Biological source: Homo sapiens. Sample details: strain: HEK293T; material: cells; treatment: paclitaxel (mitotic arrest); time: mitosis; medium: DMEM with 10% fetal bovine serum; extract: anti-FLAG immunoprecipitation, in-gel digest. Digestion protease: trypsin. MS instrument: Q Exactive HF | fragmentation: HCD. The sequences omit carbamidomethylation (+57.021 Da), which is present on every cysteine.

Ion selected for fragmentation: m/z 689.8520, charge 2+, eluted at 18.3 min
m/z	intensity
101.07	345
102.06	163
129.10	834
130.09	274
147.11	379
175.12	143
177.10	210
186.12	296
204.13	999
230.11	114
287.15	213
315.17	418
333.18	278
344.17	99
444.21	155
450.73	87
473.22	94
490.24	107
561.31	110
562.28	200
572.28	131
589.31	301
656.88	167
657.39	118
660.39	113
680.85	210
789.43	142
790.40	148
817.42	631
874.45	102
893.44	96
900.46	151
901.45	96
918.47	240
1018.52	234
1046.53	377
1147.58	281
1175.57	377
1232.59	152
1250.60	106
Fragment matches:
ion	m/z
immonium Q	101.07
immonium E	102.06
y1-H2O	129.10
y1-NH3	130.09
y1	147.11
a2	177.10
y2-H2O	186.12
y2	204.13
int TQ	230.11
y3-H2O	315.17
y3	333.18
b3-NH3	344.17
y4-NH3	444.21
b8-H2O²⁺	450.73
b4-NH3	473.22
b4	490.24
a5	561.31
y5	562.28
b5-NH3	572.28
b5	589.31
prec-H2O²⁺	680.85
a7	789.43
b7	817.42
b8-H2O	900.46
b8	918.47
b9	1046.53
a10	1147.58
b10	1175.57
b11	1232.59
Leading candidate: GFREVVETQEGK (very strong)
PTMs: none; Theoretical neutral mass: 1377.6888 Da; Error: +0.4 ppm; Bond coverage: 7 of 11; Source protein: Large ribosomal subunit protein mL66 (MRPS18A, Q9NVS2); Observed mass: 1377.689 Da